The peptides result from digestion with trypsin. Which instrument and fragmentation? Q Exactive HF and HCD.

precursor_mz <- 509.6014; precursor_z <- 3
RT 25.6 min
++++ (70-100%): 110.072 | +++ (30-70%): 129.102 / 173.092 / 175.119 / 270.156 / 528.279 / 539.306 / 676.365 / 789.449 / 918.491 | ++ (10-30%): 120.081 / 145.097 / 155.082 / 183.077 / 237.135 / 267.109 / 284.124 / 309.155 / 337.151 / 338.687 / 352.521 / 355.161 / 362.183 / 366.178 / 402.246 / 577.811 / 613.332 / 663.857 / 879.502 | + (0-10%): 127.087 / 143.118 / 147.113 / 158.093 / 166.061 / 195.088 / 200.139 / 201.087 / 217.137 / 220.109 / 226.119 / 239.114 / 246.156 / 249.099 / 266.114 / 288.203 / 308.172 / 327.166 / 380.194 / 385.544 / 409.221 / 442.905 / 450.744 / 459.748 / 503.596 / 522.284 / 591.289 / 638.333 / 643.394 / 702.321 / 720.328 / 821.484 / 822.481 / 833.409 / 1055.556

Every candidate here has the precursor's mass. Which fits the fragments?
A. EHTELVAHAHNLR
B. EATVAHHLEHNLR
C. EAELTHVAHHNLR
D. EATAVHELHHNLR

Option: D; peptide: EATAVHELHHNLR. Matches among the b and y ions: 7 for A, 12 for B, 9 for C and 16 for D.

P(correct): 99%
Assigned peaks: 110.07: Imm-H, 158.09: y1-NH3, 173.09: a2, 175.12: y1, 183.08: b2-H2O, 201.09: b2, 237.14: int. VH, 239.11: int. HE-CO, 249.10: int. HE-H2O, 267.11: int. HE, 270.16: y4^2, 284.12: b3-H2O, 288.20: y2, 308.17: int. AVH, 338.69: y5^2, 355.16: b4-H2O, 362.18: int. HEL-H2O, 366.18: int. VHE, 380.19: int. HEL, 402.25: y3, 409.22: y10^3, 442.91: y11^3, 450.74: y7-H2O^2, 459.75: y7^2, 503.60: parent-H2O^3, 522.28: y4-NH3, 528.28: y8^2, 539.31: y4, 577.81: y9^2, 591.29: b6-H2O, 613.33: y10^2, 663.86: y11^2, 676.37: y5, 720.33: b7-H2O, 789.45: y6, 833.41: b8-H2O, 918.49: y7, 1055.56: y8